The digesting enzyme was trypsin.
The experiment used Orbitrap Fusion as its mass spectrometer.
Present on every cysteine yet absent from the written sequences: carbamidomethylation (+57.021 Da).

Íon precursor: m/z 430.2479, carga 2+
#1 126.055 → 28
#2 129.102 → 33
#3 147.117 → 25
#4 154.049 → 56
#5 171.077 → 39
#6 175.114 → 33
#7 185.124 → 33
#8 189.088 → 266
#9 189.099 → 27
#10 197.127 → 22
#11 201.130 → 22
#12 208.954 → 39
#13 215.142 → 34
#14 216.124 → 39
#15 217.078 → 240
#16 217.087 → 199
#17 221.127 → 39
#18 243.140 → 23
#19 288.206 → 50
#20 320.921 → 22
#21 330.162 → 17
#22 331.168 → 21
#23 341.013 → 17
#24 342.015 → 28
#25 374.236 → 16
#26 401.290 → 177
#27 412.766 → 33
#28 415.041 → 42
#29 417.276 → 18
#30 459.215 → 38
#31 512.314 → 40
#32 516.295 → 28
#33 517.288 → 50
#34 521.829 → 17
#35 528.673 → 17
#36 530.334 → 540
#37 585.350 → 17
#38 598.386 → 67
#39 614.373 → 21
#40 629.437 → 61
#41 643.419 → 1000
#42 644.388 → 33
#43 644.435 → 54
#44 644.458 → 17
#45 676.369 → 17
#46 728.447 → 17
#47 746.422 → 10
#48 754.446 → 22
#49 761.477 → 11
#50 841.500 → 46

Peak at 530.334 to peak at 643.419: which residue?
The gap equals 113.085 and corresponds to leucine or isoleucine (L/I), which has a residue mass of 113.084.

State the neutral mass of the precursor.
Neutral mass: 858.481 Da; formula: (m/z − 1.00728) × 2.

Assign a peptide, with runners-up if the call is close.
TDIEILR [95%]

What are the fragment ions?
a(2) at 189.09 | b(2) at 217.09 | y(2) at 288.21 | b(3) at 330.16 | y(3) at 401.29 | b(4) at 459.22 | y(4)-H2O at 512.31 | y(4) at 530.33 | y(5) at 643.42

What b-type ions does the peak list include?
b2, b3 and b4.

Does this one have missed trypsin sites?
Missed cleavages: none.